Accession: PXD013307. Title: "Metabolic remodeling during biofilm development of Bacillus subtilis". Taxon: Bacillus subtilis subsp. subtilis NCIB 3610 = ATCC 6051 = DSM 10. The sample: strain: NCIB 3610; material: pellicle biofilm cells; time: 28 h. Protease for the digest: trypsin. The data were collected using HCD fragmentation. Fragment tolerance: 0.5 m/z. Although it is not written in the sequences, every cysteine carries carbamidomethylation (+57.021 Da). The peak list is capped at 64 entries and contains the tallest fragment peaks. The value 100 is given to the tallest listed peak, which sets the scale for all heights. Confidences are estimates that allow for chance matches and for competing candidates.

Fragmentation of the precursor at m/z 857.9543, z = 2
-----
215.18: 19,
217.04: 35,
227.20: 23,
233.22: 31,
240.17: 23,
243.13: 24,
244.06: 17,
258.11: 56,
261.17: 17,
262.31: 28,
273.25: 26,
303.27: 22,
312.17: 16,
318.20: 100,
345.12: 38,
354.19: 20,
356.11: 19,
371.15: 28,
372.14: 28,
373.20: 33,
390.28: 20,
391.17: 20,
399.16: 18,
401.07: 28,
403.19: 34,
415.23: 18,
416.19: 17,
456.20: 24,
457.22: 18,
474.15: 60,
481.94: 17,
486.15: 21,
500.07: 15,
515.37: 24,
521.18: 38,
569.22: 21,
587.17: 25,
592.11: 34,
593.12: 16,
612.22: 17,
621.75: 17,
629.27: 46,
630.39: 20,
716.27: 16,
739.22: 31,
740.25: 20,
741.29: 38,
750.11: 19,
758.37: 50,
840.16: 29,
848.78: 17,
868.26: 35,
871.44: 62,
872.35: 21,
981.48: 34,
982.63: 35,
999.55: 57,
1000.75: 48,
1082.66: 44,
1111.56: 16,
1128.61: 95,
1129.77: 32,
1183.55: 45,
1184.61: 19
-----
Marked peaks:
- y9, 1128.61
- y7, 871.44
- b4, 474.15
- y8, 999.55
- y6, 758.37
- y5, 629.27
- b3, 345.12
- b2, 217.04
- y9 isotope, 1129.77
- b5, 587.17
- y4, 515.37
- b4-H2O, 456.20
- y2, 303.27
- y7 isotope, 872.35
- b5-H2O, 569.22
- y5 isotope, 630.39
- y12++, 750.11
- precursor-H2O++, 848.78
- b6, 716.27
- y9-NH3, 1111.56
Proposed sequence: SEQELEQLENVLRK
Confidence: 0.99
Elemental formula: C72H123N21O27 | Calculated mass: 1713.8897 Da | Precursor mass error: +2.5 ppm | Matched intensity: 36% | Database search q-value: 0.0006 | Source protein: Zinc chaperone YciC (yciC, P94400) | Termini: one end was not made by the enzyme | Residues whose order the peaks leave open: S1-E2, V11-L12, R13-K14